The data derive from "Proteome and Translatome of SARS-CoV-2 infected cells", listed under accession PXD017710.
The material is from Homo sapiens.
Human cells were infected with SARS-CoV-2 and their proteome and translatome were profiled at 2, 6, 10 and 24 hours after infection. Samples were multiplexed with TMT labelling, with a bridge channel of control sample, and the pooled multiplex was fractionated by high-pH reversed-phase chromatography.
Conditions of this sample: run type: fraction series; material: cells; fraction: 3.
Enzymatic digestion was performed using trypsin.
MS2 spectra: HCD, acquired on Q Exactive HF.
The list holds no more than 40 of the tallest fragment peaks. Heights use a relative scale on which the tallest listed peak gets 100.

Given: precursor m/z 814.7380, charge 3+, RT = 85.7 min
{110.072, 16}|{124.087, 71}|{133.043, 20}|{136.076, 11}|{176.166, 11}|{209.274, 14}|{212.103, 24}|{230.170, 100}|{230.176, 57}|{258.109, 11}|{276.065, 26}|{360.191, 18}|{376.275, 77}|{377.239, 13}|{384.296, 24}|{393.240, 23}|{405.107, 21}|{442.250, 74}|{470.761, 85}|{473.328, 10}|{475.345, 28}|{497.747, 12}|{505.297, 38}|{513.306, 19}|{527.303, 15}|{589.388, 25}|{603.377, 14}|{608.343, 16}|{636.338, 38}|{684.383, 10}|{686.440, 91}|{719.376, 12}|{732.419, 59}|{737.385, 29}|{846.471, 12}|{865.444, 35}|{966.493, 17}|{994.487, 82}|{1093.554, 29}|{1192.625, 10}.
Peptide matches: {"[TMT6plex]-FQMTQEVVC[Carbamidomethyl]DEC[Carbamidomethyl]PNVK[TMT6plex]": "very high, 99%"}
PTMs: a TMT 6/10/11-plex tag on the N-terminus, carbamidomethylation on C9, carbamidomethylation on C12 and a TMT 6/10/11-plex tag on K16
Precursor error: +5.2 ppm
Intensity explained: 58%
Source protein: DnaJ homolog subfamily B member 11 (DNAJB11, Q9UBS4)
Location: 185-200
Protein's organism: Homo sapiens
Observed mass: 2441.192 Da
Labelled peaks: 133.043 [imm C(cam)] | 212.103 [int. PN] | 230.170 [tag ion] | 258.109 [int. QE] | 276.065 [int. C[Carbamidomethyl]D] | 376.275 [y1] | 377.239 [b1] | 405.107 [int. C[Carbamidomethyl]DE] | 475.345 [y2] | 505.297 [b2] | 589.388 [y3] | 608.343 [a3] | 636.338 [b3] | 686.440 [y4] | 719.376 [b4-H2O] | 737.385 [b4] | 846.471 [y5] | 865.444 [b5] | 966.493 [a6] | 994.487 [b6] | 1093.554 [b7] | 1192.625 [b8]